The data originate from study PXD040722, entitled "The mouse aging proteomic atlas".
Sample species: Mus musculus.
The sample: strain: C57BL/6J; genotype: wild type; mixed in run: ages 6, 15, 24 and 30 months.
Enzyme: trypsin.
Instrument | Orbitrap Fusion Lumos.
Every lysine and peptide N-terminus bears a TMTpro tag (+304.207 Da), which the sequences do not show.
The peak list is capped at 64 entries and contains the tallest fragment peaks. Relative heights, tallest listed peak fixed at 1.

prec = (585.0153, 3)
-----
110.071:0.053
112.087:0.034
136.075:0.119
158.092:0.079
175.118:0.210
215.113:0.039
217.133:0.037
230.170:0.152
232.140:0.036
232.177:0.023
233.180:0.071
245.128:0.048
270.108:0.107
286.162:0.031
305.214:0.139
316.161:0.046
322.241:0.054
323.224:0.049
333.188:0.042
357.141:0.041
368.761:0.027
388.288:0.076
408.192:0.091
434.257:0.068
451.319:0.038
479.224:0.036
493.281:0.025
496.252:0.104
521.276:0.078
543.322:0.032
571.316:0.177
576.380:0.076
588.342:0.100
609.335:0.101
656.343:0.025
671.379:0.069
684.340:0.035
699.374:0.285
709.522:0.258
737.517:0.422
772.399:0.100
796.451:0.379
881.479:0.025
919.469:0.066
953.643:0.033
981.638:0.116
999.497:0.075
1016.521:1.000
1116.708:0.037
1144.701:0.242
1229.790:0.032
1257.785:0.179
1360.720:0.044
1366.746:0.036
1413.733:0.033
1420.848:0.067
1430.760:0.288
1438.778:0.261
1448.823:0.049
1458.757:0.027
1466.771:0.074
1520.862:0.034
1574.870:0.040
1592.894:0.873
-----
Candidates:
#1 KPFYLYTGR	high
Modified residues: only the fixed ones
Elemental formula: C72[13C]14H131N15[15N]4O19
Calculated mass: 1752.0220 Da
Error: +1.2 ppm
Intensity explained: 51%
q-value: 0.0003
Protein: Tryptophan--tRNA ligase, cytoplasmic (Wars1, P32921)
Taxon: Mus musculus
Neutral mass: 1752.024 Da
Residues whose order the peaks leave open: none
Identified fragments:
| m/z | ion |
|---|---|
| 175.118 | y(1)+ +R |
| 232.140 | y(2)+ +G |
| 333.188 | y(3)+ +T |
| 496.252 | y(4)+ +Y |
| 609.335 | y(5)+ +L |
| 772.399 | y(6)+ +Y |
| 919.469 | y(7)+ +F |
| 1016.521 | y(8)+ +P |
| 737.517 | b(1)+ +K |
| 981.638 | b(3)+ +PF |
| 1144.701 | b(4)+ +Y |
| 1257.785 | b(5)+ +L |
| 1420.848 | b(6)+ +Y |
| 158.092 | y(1)-NH3+ |
| 215.113 | y(2)-NH3+ |
| 316.161 | y(3)-NH3+ |
| 479.224 | y(4)-NH3+ |
| 999.497 | y(8)-NH3+ |
| 709.522 | a(1)+ |
| 953.643 | a(3)+ |
| 1116.708 | a(4)+ |
| 1229.790 | a(5)+ |
| 217.133 | PF-CO internal |
| 245.128 | PF internal |
| 408.192 | PFY internal |
| 521.276 | PFYL internal |
| 684.340 | PFYLY internal |
| 112.087 | Imm-R-NH3 |
| 136.075 | Imm-Y |
| 305.214 | cleaved tag |